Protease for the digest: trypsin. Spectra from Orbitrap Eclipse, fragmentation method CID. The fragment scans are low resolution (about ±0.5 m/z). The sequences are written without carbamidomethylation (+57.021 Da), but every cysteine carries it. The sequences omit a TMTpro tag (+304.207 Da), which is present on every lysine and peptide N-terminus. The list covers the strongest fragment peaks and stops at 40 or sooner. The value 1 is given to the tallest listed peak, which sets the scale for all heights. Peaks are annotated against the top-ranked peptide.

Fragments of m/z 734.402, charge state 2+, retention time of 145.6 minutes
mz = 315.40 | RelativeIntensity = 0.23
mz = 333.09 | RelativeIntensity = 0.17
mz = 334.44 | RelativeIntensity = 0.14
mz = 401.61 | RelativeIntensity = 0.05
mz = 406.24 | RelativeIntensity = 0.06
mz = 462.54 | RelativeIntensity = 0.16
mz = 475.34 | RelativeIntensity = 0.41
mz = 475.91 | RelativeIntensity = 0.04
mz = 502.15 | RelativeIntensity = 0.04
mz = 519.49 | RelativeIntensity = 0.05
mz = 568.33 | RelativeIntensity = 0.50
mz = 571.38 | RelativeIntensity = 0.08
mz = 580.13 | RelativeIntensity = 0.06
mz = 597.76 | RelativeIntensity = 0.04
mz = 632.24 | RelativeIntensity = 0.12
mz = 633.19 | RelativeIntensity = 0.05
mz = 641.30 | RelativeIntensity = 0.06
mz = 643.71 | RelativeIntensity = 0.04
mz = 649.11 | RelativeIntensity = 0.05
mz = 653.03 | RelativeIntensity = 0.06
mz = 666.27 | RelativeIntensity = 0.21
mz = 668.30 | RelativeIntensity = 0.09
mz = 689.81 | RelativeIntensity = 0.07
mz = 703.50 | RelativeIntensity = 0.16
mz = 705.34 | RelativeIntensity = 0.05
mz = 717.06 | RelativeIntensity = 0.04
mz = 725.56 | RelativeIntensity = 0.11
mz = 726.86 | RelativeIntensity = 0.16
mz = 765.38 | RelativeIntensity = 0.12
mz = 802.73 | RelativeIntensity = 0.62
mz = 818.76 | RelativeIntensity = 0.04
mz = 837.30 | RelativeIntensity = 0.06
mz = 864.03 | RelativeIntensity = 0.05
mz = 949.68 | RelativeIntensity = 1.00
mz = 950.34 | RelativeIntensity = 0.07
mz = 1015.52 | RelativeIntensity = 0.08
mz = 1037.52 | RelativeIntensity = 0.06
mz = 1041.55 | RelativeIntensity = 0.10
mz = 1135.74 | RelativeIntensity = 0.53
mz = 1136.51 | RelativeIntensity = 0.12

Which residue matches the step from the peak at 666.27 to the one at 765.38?
The peaks are 99.11 apart, matching valine (V) with residue mass 99.07.

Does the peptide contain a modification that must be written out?
No modifications to list.

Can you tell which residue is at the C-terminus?
The residue is tryptophan (W).

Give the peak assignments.
333.09 [y(2)], 519.49 [y(3)], 666.27 [y(4)], 765.38 [y(5)], 406.24 [b(1)], 703.50 [b(4)], 802.73 [b(5)], 949.68 [b(6)], 1135.74 [b(7)], 315.40 [y(2)-H2O], 502.15 [y(3)-NH3], 475.34 [a(2)], 725.56 [precursor-H2O^2]

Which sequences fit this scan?
1) TPTVVFWQW (99%)

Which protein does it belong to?
Sideroflexin-3 (Sfxn3, Q91V61), residues 113 to 121.

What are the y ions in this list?
y2, y3, y4 and y5.